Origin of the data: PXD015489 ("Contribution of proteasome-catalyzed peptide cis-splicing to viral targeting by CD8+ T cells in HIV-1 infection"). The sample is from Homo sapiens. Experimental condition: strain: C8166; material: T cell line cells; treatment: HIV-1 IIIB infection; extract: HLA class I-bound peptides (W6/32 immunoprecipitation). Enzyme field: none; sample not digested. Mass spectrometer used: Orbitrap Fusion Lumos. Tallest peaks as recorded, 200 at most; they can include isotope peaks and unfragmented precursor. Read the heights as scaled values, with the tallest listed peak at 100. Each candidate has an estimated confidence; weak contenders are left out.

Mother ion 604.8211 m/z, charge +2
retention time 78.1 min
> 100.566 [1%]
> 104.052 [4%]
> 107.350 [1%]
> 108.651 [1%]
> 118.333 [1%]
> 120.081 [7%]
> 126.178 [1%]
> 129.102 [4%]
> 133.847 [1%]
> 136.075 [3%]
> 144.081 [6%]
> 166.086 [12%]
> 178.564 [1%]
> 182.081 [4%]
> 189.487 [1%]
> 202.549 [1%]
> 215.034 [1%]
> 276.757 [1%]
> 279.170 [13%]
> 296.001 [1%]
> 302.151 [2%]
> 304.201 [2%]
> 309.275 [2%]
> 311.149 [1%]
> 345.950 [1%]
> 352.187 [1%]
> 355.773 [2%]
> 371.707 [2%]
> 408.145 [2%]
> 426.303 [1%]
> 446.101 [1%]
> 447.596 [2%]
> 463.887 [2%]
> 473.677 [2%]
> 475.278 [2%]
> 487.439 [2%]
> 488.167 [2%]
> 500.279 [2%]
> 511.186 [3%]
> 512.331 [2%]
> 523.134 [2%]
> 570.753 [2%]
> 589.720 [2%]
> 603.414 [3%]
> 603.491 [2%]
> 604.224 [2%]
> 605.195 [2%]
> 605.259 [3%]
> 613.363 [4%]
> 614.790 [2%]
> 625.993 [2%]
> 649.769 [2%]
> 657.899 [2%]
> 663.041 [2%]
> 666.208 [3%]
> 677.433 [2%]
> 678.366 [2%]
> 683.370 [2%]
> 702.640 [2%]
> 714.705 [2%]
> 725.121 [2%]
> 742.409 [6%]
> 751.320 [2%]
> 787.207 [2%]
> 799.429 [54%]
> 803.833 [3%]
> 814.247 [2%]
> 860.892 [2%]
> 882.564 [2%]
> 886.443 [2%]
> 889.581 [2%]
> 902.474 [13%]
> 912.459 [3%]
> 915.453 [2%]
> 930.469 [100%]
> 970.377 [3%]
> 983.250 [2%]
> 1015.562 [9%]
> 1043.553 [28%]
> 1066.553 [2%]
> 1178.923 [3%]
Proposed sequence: RETLLEGMLF, probability 0.99
Mods: none | Error: +0.5 ppm | Explained intensity: 67% | Cleavages seen: 6 of 9 | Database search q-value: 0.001 | From protein: Low density lipoprotein receptor adapter protein 1 (LDLRAP1, Q5SW96) | Residues: 39-48
Marked peaks: 104.052 (immonium M); 120.081 (immonium F); 166.086 (y1); 279.170 (y2); 302.151 (int GML); 371.707 (b6^2+); 500.279 (b4); 613.363 (b5); 742.409 (b6); 799.429 (b7); 902.474 (a8); 912.459 (b8-18); 930.469 (b8); 1015.562 (a9); 1043.553 (b9)